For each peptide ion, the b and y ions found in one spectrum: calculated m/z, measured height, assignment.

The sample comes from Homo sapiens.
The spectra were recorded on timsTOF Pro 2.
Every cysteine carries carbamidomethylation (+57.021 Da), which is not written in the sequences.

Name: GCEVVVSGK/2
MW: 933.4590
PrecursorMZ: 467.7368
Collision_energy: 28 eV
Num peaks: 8
218.0594 63 b2
291.1663 73 y3
347.1020 67 b3
390.2347 80 y4
446.1704 14 b4
489.3031 100 y5
588.3715 90 y6
717.4141 90 y7

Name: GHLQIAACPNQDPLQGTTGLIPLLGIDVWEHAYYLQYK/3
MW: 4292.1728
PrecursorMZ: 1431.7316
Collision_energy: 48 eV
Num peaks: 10
436.2303 86 b4
549.3143 86 b5
620.3515 20 b6
851.4193 73 b8
1054.5463 100 y17 2+
1062.5149 22 b10
1111.0883 71 y18 2+
1198.6232 45 b23 2+
1255.1652 82 b24 2+
1494.7971 67 y26 2+

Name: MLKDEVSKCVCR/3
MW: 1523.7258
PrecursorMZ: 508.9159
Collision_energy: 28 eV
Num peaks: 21
245.1318 12 b2
309.1518 35 b5 2+
335.1496 55 y2
361.6754 68 y5 2+
405.1915 46 y6 2+
434.2180 46 y3
454.7257 56 y7 2+
488.2537 10 b4
519.2469 35 y8 2+
576.7604 50 y9 2+
594.2487 100 y4
617.2963 23 b5
640.8079 92 y10 2+
675.8143 79 b11 2+
697.3500 19 y11 2+
716.3647 21 b6
722.3436 43 y5
809.3757 98 y6
908.4441 22 y7
1037.4867 25 y8
1152.5135 9 y9

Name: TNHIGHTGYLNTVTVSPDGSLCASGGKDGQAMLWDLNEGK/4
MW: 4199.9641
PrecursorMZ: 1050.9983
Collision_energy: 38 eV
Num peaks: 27
466.2408 60 b4
547.7725 85 b10 2+
604.7940 37 b11 2+
655.3178 78 b12 2+
704.8521 32 b13 2+
755.3759 48 b14 2+
761.3689 15 b7
804.9101 27 b15 2+
831.4012 28 y15 2+
848.4261 56 b16 2+
938.9465 49 y18 2+
974.4942 12 y8
981.4537 64 b9
1075.5039 90 y20 2+
1094.5377 16 b10
1105.5347 31 y9
1176.5718 41 y10
1198.5686 74 b23 2+
1205.0441 84 y23 2+
1208.5807 15 b11
1253.5704 38 y24 2+
1297.0865 95 y25 2+
1346.6207 26 y26 2+
1397.1445 100 y27 2+
1408.6968 25 b13
1446.6787 12 y28 2+
1554.2240 78 y30 2+

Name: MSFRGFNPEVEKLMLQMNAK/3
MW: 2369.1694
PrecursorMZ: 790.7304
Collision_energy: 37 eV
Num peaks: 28
332.1928 19 y3
463.2333 46 y4
474.7539 25 y8 2+
522.2493 22 b4
533.7424 100 b9 2+
538.8014 42 y9 2+
583.2766 44 b10 2+
591.2919 21 y5
603.3227 16 y10 2+
647.7979 29 b11 2+
652.8569 34 y11 2+
704.3760 16 y6
711.8453 16 b12 2+
726.3392 41 b6
768.3874 66 b13 2+
833.9077 43 b14 2+
835.4164 34 y7
840.3821 7 b7
948.5005 30 y8
954.4789 60 b16 2+
1066.4774 16 b9
1077.0206 38 b18 2+
1112.5392 30 b19 2+
1165.5459 8 b10
1205.6381 24 y10
1294.5885 7 b11
1304.7065 20 y11
1422.6835 7 b12

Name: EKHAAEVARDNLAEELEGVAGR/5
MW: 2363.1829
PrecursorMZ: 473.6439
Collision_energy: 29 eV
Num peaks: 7
459.2674 62 y5
466.2408 70 b4
554.2807 17 b10 2+
588.3100 100 y6
666.3206 40 b6
667.8442 17 b12 2+
703.3628 55 b13 2+